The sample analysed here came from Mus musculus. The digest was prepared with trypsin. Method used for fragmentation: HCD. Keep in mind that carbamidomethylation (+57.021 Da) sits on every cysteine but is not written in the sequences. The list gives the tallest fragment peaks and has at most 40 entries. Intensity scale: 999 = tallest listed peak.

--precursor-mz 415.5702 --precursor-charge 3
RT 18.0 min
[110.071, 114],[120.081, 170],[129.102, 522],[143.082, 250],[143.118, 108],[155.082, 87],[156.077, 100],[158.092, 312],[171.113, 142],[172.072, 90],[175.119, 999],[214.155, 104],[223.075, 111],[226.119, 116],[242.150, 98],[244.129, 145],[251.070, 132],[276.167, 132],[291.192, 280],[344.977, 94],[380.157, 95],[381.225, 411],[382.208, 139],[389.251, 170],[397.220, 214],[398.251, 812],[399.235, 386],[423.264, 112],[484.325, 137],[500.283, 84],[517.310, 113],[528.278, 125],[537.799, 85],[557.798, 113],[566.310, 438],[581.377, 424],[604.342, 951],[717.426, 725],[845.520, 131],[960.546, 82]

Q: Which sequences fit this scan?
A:
- LGNDKISQLTR [99%]

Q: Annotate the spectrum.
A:
m/z 143.118: a2
m/z 158.092: y1-17
m/z 171.113: b2
m/z 172.072: int(GN)
m/z 175.119: y1
m/z 214.155: int(QL-28)
m/z 242.150: int(QL)
m/z 244.129: int(DK)
m/z 276.167: y2
m/z 389.251: y3
m/z 423.264: y7^2
m/z 500.283: y4-17
m/z 517.310: y4
m/z 528.278: b5
m/z 537.799: y9^2
m/z 557.798: y10-17^2
m/z 566.310: y10^2
m/z 604.342: y5
m/z 717.426: y6
m/z 845.520: y7
m/z 960.546: y8

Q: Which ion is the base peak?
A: Ion y1 is the peak at m/z 175.119: the last residue (R), charge 1+.

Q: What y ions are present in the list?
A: y1, y2, y3, y4, y5, y6, y7, y8, y9 and y10.

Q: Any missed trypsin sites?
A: Missed cleavage count: 1; located after K5.

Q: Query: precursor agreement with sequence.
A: The calculated m/z comes out at 415.5701, for an error of +0.3 ppm.